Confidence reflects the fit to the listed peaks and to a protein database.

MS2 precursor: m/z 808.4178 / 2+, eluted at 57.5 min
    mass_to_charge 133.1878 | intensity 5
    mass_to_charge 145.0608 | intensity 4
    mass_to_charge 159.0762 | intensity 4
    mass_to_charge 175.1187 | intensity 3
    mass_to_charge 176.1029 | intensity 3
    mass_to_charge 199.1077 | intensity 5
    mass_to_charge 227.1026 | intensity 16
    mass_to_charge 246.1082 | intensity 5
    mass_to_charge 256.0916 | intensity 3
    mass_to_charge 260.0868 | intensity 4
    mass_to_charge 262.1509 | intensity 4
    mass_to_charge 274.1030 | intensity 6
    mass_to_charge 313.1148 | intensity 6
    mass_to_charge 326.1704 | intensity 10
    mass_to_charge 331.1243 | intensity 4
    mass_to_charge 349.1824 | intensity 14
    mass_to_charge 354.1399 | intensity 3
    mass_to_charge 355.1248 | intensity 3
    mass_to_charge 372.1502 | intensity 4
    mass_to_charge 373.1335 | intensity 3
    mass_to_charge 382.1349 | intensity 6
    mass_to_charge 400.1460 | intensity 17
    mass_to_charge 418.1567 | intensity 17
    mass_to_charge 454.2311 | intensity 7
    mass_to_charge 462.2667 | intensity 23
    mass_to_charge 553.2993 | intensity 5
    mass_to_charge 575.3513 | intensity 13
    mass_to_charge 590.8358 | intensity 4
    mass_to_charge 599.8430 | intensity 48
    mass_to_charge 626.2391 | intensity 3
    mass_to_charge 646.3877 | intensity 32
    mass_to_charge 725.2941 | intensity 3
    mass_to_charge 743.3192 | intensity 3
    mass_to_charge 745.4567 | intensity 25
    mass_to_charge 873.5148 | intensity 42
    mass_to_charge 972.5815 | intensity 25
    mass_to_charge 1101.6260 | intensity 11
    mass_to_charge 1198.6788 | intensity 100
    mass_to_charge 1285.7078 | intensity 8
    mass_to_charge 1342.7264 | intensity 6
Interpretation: GDTGSPEVQVAILSSR 0.99
Modifications: none
Formula: C67H114N20O26
Calculated monoisotopic mass: 1614.8213 Da
Mass error: -0.2 ppm
Backbone bonds with an ion: 13 of 15
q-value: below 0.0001
Source protein: Small ribosomal subunit protein uS15 (rpsO, A1B5Q0)
Location: 20-35
Organism: Paracoccus denitrificans
Measured neutral mass: 1614.821 Da
Residues the ladder does not order: G1-T3
Peak assignments: 1198.6788 = y11; 599.8430 = y11++; 873.5148 = y8; 646.3877 = y6; 972.5815 = y9; 745.4567 = y7; 462.2667 = y4; 400.1460 = b5-H2O; 418.1567 = b5; 227.1026 = int. PE; 349.1824 = y3; 575.3513 = y5; 1101.6260 = y10; 326.1704 = int. PEV; 1285.7078 = y12; 454.2311 = int. PEVQ; 313.1148 = b4-H2O; 1342.7264 = y13; 274.1030 = b3; 199.1077 = int. PE-CO; 246.1082 = a3; 553.2993 = int. PEVQV; 262.1509 = y2; 159.0762 = int. TG; 145.0608 = a2; 590.8358 = y11-H2O++; 331.1243 = b4; 743.3192 = b8; 256.0916 = b3-H2O; 626.2391 = b7-H2O; 175.1187 = y1

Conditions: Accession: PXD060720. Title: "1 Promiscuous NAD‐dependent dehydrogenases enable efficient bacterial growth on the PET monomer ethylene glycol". Sample species: Paracoccus denitrificans SD1. Sample details: material: cells. The proteins underwent trypsin digestion. Spectra were recorded on Orbitrap Exploris 480 using HCD fragmentation.